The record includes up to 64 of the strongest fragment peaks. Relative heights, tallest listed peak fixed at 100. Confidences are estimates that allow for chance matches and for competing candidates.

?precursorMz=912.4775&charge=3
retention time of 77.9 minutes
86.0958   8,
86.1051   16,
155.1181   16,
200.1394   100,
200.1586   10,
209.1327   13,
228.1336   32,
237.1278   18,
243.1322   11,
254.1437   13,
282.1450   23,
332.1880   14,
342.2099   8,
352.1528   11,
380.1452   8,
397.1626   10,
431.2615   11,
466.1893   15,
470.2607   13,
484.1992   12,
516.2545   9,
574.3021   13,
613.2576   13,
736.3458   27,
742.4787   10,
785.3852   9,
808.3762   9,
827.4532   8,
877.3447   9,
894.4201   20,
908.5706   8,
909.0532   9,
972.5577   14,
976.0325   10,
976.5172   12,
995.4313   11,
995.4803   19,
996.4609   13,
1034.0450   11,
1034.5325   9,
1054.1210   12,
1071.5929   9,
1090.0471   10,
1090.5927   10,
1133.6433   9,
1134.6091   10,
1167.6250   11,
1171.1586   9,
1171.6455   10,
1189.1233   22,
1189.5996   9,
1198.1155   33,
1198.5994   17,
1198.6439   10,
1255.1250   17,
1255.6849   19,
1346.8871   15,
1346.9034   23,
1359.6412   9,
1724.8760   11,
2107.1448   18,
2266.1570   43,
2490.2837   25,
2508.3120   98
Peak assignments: immonium L/I = 86.0958, a2+ = 200.1394, b2+ = 228.1336, int IE = 243.1322, b4+ = 470.2607, y6+ = 736.3458, y8+ = 894.4201, y17++ = 976.0325, y9+ = 995.4803, y21-H2O++ = 1189.1233, y21-NH3++ = 1189.5996, y21++ = 1198.1155, y15+ = 1724.8760, y20+ = 2266.1570, y22-H2O+ = 2490.2837, y22+ = 2508.3120
Top candidate: (+57.02)-GIIESLDLLRPIYSLTSAYGHFGR
Probability: 35%
Also possible: none found

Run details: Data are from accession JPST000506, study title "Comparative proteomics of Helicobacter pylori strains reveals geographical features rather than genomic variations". Sample details: organism: Helicobacter pylori. For digestion, trypsin was used.